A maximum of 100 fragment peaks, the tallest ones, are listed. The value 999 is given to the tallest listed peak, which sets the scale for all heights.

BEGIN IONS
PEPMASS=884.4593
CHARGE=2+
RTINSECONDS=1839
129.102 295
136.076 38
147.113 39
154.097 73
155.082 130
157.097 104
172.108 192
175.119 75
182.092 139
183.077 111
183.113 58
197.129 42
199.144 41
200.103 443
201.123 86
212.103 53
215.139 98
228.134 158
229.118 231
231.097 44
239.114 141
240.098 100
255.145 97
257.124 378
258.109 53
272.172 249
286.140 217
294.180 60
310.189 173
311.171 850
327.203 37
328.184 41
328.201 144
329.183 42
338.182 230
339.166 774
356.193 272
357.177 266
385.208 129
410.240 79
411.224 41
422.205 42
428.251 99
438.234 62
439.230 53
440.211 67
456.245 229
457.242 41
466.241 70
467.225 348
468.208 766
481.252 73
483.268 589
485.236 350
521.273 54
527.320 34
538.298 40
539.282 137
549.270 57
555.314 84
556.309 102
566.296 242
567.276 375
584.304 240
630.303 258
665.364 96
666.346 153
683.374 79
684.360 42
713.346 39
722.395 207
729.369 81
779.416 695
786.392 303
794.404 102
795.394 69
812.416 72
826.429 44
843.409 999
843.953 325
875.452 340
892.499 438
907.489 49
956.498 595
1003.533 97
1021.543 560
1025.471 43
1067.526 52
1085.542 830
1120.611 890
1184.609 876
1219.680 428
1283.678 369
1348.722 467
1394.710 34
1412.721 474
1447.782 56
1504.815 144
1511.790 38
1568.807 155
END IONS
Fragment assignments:
| m/z | ion |
|---|---|
| 129.102 | internal GV-28 |
| 157.097 | internal GV |
| 172.108 | a2 |
| 175.119 | y1 |
| 182.092 | b2-18 |
| 183.077 | b2-17 |
| 199.144 | internal VV |
| 200.103 | b2 |
| 201.123 | internal VE-28 |
| 212.103 | internal PN |
| 228.134 | internal AGV |
| 229.118 | internal VE |
| 239.114 | b3-18 |
| 240.098 | b3-17 |
| 255.145 | y2-17 |
| 257.124 | b3 |
| 272.172 | y2 |
| 286.140 | internal GVE |
| 327.203 | internal LGGV |
| 338.182 | b4-18 |
| 339.166 | b4-17 |
| 356.193 | b4 |
| 357.177 | internal AGVE |
| 385.208 | internal GVEV |
| 457.242 | a5 |
| 466.241 | y4-17 |
| 467.225 | b5-18 |
| 468.208 | b5-17 |
| 483.268 | y4 |
| 485.236 | b5 |
| 556.309 | a6 |
| 566.296 | b6-18 |
| 567.276 | b6-17 |
| 584.304 | b6 |
| 630.303 | y5 |
| 665.364 | b7-18 |
| 666.346 | b7-17 |
| 683.374 | b7 |
| 722.395 | y7-64 |
| 729.369 | y6 |
| 779.416 | y8-64 |
| 786.392 | y7 |
| 794.404 | b8-18 |
| 795.394 | b8-17 |
| 812.416 | b8 |
| 843.409 | y8 |
| 875.452 | parent-18^2 |
| 892.499 | y9-64 |
| 907.489 | b9-18 |
| 956.498 | y9 |
| 1021.543 | y10-64 |
| 1067.526 | y10-18 |
| 1085.542 | y10 |
| 1120.611 | y11-64 |
| 1184.609 | y11 |
| 1219.680 | y12-64 |
| 1283.678 | y12 |
| 1348.722 | y13-64 |
| 1394.710 | y13-18 |
| 1412.721 | y13 |
| 1447.782 | y14-64 |
| 1504.815 | y15-64 |
| 1511.790 | y14 |
| 1568.807 | y15 |
Peptide candidates:
#1 QAGVEVVELGGVM(+15.99)PNPR (prob. 0.99)
PTMs: oxidation on M13
Formula: C75H126N22O25S
Monoisotopic mass: 1766.8985 Da
Precursor mass error: +3.1 ppm
Explained intensity: 83%
Backbone bonds with an ion: 14 of 16
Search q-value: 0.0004
Taxon: Acetivibrio thermocellus
Order not shown by the fragments: Q1-A2, P14-N15

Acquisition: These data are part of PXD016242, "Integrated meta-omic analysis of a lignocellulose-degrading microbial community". Sample details: organism: SEM1b microbial consortium (Ruminiclostridium thermocellum, Coprothermobacter proteolyticus, Methanothermobacter thermautotrophicus and others); material: cells from culture; medium: spruce cellulose medium; time: 38 h. The protease here was trypsin. Setup: Q Exactive, HCD.